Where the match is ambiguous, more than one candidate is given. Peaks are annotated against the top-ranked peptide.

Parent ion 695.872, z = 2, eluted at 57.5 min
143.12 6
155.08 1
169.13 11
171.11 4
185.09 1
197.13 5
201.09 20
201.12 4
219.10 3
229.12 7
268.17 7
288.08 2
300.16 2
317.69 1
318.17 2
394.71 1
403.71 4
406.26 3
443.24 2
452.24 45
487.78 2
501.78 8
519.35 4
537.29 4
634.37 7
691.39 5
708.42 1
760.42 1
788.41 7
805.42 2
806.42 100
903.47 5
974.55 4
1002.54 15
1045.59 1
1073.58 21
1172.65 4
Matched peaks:
- y2, 219.10
- y3, 318.17
- b1, 406.26
- b2, 519.35
- b3, 634.37
- b4, 691.39
- b5, 806.42
- b6, 903.47
- b7, 1002.54
- b8, 1073.58
- b9, 1172.65
- y2-H2O, 201.09
- y3-H2O, 300.16
- b5-H2O, 788.41
- a7, 974.55
- a8, 1045.59
- internal-VA-CO, 143.12
- internal-PV-CO, 169.13
- internal-VA, 171.11
- internal-PV, 197.13
- internal-LD-CO, 201.12
- internal-LD, 229.12
- internal-PVA, 268.17
- internal-DGD, 288.08
Sequences that fit:
1. (tmtpro)-TLDGDPVAVEA (99%)
Elemental formula: C54[13C]7H100N12[15N]2O22 | Calculated mass: 1389.7312 Da | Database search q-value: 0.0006 | Source protein: Cysteine sulfinic acid decarboxylase (Csad, Q9DBE0) | Taxon: Mus musculus | Termini: one end was not made by the enzyme | Order taken from the database: E10-A11

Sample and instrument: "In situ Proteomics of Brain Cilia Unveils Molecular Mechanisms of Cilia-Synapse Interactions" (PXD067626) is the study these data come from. This sample is of Mus musculus origin. Streptavidin bead enrichment of biotinylated proteins, on-bead trypsin digestion, TMTpro labelling, pooling, high-pH reversed-phase fractionation (6 or 12 fractions); nanoLC on Accucore C18 with FAIMS on Orbitrap Exploris 480 or Ascend, HCD MS2. Experimental condition: extract: streptavidin-enriched biotinylated proteins; fraction: fraction 1. For digestion, trypsin was used. The data were collected using HCD fragmentation.